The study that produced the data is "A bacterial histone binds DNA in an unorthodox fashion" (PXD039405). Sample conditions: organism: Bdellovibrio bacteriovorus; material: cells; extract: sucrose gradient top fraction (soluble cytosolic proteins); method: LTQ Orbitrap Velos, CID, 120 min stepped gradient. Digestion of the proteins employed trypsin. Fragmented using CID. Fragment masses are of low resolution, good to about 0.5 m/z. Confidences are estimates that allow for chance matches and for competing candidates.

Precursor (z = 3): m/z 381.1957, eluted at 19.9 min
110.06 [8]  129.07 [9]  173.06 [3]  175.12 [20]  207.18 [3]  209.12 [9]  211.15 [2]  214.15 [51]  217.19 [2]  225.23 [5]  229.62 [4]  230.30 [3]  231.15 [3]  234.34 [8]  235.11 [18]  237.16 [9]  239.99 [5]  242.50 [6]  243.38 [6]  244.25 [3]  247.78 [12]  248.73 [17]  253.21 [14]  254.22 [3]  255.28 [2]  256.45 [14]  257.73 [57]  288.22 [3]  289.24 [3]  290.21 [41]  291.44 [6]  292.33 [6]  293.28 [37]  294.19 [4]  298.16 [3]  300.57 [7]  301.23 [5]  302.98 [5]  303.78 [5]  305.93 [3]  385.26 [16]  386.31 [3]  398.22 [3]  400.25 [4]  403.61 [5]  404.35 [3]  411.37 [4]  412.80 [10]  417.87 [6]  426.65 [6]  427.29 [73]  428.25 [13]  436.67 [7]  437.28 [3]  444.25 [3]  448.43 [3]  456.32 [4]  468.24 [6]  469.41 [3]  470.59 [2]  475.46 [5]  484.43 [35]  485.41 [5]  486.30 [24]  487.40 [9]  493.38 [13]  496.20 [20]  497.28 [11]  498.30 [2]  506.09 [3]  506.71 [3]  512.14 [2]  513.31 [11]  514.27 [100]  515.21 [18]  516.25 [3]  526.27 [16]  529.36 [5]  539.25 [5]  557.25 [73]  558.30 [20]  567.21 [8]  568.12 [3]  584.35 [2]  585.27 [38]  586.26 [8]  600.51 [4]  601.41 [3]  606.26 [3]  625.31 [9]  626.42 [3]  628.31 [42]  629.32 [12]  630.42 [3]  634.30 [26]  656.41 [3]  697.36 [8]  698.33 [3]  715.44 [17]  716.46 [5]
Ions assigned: y1+ at 175.12 | y2+ at 290.21 | y3+ at 427.29 | y3++ at 214.15 | y4+ at 514.27 | y4++ at 257.73 | y5+ at 585.27 | y5++ at 293.28 | y6+ at 656.41 | b3+ at 385.26 | b4+ at 486.30 | b5+ at 557.25 | b6+ at 628.31 | b7+ at 715.44 | b9++ at 484.43 | b7-H2O+ at 697.36 | b2-NH3+ or y7+++ at 253.21 | immonium H at 110.06 | b3+ isotope at 386.31 | y3+ isotope at 428.25 | b4+ isotope at 487.40 | y4+ isotope at 515.21 | b5+ isotope at 558.30 | y5+ isotope at 586.26 | b6+ isotope at 629.32 | b7+ isotope at 716.46
Candidates:
- IRDTAASHDR (very strong)
Modified residues: none | Chemical formula: C45H76N18O17 | Matched intensity: 63% | Cleavages seen: 7 of 9 | From protein: ATP-dependent 6-phosphofructokinase (pfkA, A0A1Z3N4X1) | Neutral mass: 1140.565 Da | Order taken from the database: I1-D3